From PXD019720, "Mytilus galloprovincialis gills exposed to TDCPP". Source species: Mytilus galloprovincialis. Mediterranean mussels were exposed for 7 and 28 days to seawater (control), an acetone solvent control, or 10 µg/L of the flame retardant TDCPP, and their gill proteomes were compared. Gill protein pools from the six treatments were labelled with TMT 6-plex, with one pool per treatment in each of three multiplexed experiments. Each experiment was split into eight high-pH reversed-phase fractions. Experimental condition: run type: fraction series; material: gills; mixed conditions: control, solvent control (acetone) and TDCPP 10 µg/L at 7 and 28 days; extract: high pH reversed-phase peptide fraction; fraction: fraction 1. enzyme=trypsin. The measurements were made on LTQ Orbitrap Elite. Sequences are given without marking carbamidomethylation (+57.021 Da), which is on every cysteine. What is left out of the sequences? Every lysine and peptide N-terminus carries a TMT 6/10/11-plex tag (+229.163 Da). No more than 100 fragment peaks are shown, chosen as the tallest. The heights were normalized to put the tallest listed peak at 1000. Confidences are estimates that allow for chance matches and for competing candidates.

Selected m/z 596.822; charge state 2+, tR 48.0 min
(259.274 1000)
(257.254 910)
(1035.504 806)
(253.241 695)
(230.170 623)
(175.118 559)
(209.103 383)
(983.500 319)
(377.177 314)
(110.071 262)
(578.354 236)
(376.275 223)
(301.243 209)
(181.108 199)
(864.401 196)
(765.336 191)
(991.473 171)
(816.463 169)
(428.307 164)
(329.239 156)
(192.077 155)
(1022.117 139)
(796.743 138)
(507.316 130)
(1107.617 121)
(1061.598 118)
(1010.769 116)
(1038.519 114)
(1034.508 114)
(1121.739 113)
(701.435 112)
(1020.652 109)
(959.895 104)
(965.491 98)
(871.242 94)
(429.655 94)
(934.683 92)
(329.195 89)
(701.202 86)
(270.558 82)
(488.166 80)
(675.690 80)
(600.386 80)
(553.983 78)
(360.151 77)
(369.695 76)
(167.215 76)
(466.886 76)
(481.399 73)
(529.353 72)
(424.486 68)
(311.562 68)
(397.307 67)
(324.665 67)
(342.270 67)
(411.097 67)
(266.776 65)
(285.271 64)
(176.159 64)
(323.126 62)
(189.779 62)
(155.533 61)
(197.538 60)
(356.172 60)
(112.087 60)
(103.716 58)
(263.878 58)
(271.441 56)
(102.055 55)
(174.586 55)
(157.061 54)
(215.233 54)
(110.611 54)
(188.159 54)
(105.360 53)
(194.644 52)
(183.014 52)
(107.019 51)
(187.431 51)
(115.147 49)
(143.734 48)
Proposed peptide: VVTATDSDR [very high, 99%]
Formula: C46[13C]4H86N13[15N]O19; Matched intensity: 24%; From protein: Protocadherin Fat 4 (MGAL_10B050667, A0A8B6C553); Position in protein: 1214-1222; Taxon: Mytilus galloprovincialis; Neutral mass: 1191.629 Da; Order taken from the database: S7-D8
Fragment annotation: 112.09 [Imm-R-NH3], 175.12 [y(1)], 230.17 [tag ion], 301.24 [a(1)], 329.24 [b(1)], 360.15 [y(3)-NH3], 377.18 [y(3)], 428.31 [b(2)], 529.35 [b(3)], 600.39 [b(4)], 701.44 [b(5)], 765.34 [y(7)], 816.46 [b(6)], 864.40 [y(8)]